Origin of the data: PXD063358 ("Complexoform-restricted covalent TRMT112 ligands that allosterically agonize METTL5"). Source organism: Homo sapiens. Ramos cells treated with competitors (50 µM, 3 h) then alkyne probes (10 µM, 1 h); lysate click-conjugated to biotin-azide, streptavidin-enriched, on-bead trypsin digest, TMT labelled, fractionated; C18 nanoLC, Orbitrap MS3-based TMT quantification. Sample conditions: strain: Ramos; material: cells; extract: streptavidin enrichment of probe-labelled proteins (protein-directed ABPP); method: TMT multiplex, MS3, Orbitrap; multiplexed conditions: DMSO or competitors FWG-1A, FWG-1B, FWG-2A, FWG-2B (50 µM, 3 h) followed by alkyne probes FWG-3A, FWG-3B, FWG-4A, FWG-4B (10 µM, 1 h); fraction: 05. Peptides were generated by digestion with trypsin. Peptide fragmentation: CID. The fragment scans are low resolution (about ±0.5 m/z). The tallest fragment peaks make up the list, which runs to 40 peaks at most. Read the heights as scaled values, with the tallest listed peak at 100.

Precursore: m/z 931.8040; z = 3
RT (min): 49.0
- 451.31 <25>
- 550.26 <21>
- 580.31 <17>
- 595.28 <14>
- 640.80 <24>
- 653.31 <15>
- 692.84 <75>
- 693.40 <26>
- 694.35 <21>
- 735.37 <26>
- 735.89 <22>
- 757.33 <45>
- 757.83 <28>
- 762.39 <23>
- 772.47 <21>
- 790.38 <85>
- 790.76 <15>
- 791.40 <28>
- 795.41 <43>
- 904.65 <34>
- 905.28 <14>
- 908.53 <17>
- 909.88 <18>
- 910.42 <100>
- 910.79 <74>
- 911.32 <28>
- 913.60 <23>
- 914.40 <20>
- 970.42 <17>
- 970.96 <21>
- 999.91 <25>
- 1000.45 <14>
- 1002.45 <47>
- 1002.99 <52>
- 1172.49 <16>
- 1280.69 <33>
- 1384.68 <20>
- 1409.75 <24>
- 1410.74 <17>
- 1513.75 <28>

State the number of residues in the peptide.
Peptide length = 19 residues.

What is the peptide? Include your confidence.
[TMTpro]-YGQHPPDAVDEPQM[Oxidation]LTNEK[TMTpro]
Match confidence: 99%

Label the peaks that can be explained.
451.31: y1 | 550.26: b7 2+ | 580.31: y2 | 640.80: y8 2+ | 653.31: b3 | 692.84: b10 2+ | 694.35: y3 | 757.83: b11 2+ | 762.39: a4 | 772.47: b4-H2O | 790.38: b4 | 795.41: y4 | 905.28: y13 2+ | 908.53: y5 | 999.91: b15 2+ | 1002.99: y15 2+ | 1172.49: b18 2+ | 1280.69: y8 | 1384.68: b10 | 1409.75: y9 | 1410.74: y9 isotope | 1513.75: b11

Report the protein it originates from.
DNA (cytosine-5)-methyltransferase 1 (DNMT1, P26358), residues 367 to 385.

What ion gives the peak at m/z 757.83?
Assignment for m/z 757.83: b11 2+, i.e. the first 11 residues (YGQHPPDAVDE), charge 2+.

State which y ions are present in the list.
y1, y2, y3, y4, y5, y8, y9, y13 and y15.